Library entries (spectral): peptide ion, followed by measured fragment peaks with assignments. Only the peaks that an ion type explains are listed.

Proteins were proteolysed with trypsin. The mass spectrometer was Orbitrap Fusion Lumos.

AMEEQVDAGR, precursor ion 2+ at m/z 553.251
175.090 47 <a2>
175.119 20 <y1>
203.085 25 <b2>
232.141 8 <y2>
303.178 38 <y3>
332.128 8 <b3>
418.205 35 <y4>
517.274 39 <y5>
628.304 15 <y6-NH3>
645.331 43 <y6>
756.365 11 <y7-H2O>
774.374 68 <y7>
885.405 21 <y8-H2O>
903.416 100 <y8>
Reliability: 0.99